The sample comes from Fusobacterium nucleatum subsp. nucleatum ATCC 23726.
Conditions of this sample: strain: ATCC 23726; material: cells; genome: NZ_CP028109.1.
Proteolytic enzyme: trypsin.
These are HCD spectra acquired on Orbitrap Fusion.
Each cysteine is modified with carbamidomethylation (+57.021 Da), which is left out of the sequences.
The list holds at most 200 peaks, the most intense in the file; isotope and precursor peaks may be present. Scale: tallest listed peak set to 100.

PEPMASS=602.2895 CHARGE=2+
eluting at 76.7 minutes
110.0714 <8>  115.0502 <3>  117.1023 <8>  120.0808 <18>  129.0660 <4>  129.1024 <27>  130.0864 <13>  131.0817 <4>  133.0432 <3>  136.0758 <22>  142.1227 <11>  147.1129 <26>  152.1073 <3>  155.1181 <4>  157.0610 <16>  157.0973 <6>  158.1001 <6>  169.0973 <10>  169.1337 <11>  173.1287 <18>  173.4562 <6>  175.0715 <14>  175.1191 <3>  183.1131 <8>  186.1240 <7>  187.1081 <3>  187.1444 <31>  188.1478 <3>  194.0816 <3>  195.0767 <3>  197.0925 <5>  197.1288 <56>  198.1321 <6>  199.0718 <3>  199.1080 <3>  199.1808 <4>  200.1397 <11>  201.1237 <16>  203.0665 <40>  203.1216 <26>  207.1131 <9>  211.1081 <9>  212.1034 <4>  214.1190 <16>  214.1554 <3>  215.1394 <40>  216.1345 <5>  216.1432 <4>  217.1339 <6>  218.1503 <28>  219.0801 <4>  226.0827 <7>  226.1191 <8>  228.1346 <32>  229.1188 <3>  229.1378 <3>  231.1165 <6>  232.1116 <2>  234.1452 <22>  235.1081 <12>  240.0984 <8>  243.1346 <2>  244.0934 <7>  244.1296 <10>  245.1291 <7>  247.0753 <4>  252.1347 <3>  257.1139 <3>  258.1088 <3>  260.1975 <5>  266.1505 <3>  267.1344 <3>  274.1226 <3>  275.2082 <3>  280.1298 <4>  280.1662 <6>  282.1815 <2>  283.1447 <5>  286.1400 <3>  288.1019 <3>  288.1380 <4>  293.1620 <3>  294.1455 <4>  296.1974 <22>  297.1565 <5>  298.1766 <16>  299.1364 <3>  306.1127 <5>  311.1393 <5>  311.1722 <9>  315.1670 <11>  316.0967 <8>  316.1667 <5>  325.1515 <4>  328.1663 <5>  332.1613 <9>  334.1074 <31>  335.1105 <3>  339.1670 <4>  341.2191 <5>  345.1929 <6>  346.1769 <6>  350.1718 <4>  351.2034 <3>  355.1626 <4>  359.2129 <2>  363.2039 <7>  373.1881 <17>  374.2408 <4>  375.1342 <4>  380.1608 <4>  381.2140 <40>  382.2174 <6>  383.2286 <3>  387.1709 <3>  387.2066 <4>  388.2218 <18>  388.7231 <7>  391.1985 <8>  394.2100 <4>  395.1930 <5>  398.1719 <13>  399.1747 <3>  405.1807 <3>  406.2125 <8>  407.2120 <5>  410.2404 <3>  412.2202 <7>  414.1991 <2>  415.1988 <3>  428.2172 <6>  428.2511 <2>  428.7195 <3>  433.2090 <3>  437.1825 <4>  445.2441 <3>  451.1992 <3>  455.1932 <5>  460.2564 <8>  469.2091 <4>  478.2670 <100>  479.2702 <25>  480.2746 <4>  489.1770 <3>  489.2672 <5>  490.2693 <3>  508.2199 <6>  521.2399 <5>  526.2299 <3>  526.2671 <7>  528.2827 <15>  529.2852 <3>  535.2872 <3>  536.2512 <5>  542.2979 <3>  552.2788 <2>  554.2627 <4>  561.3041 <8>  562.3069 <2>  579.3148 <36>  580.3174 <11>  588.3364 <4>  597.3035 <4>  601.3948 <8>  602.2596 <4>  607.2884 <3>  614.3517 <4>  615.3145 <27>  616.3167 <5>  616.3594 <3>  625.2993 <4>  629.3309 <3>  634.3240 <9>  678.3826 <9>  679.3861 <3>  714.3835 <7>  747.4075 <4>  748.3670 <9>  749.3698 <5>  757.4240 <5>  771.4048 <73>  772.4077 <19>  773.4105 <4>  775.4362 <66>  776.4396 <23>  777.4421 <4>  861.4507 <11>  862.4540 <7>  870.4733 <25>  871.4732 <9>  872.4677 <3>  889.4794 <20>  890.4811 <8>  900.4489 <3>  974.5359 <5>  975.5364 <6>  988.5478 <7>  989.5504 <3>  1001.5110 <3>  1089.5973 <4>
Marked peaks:
* 771.4048 = y7+
* 203.0665 = b2+
* 381.2140 = y3+
* 334.1074 = b3+
* 218.1503 = y2+
* 129.1024 = y1-H2O+
* 615.3145 = y5+
* 147.1129 = y1+
* 870.4733 = y8+
* 136.0758 = imm. Y
* 772.4077 = y7+ iso1
* 120.0808 = imm. F
* 201.1237 = y2-NH3+
* 528.2827 = y4+
* 175.0715 = a2+
* 130.0864 = y1-NH3+
* 398.1719 = internal SFY
* 200.1397 = y2-H2O+
* 244.1296 = internal GVS
* 871.4732 = y8+ iso1
* 391.1985 = internal GVSF
* 226.1191 = internal GVS-H2O
* 316.0967 = b3-H2O+
* 363.2039 = y3-H2O+
* 714.3835 = y6+
* 382.2174 = y3+ iso1
* 616.3167 = y5+ iso1
* 306.1127 = a3+
* 597.3035 = y5-H2O+
* 469.2091 = internal SFYA
* 387.2066 = internal MVGV
* 288.1380 = internal MVG
* 773.4105 = y7+ iso2
* 380.1608 = internal SFY-H2O
* 1001.5110 = y9+
* 335.1105 = b3+ iso1
* 529.2852 = y4+ iso1
* 399.1747 = internal SFY iso1
Peptide: SDMVGVSFYAK
Conf.: 99%
Modified residues: none | Precursor error: +0.2 ppm | Bonds covered: 9 of 10 | Source protein: Autotransporter beta-domain protein (HMPREF0397_2106, D5RFX1) | Position in protein: 182-192 | Organism: Fusobacterium nucleatum | Precursor neutral mass: 1202.564 Da | Order not shown by the fragments: S1-D2